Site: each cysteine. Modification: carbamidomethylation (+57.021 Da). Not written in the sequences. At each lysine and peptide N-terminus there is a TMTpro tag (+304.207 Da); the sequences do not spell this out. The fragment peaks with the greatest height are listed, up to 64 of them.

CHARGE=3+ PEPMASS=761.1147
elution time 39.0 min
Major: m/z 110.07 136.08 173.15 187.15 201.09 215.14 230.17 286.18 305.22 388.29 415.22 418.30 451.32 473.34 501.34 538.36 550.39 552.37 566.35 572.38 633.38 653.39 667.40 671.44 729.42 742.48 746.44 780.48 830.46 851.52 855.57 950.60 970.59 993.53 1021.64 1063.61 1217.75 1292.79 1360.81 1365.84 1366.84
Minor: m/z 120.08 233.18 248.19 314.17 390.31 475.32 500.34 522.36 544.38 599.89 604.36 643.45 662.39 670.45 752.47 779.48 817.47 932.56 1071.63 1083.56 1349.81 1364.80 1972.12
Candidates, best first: {"ITNFSTDIKDSK": 0.90}
Modifications: only the fixed ones
Elemental formula: C83[13C]21H172N18[15N]6O31
Mass error: +3.3 ppm
Explained intensity: 19%
Cleavages seen: 6 of 11
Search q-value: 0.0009
Protein: Plastin-2 (Lcp1, Q61233)
Location: 286-297
Protein's organism: Mus musculus
Order not fixed by the main ion series: T2-N3, F4-D7, I8-K9
Assignments:
305.22 whole tag
451.32 y1
501.34 b2-H2O
538.36 y2
418.30 b1
633.38 b3
653.39 y3
120.08 immonium F
390.31 a1
1083.56 b7
599.89 y5++

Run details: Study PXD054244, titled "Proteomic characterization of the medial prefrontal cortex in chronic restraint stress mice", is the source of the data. The sample under study is from Mus musculus. Experimental condition: material: medial prefrontal cortex. Digest: trypsin. The spectra were recorded on Orbitrap Fusion Lumos.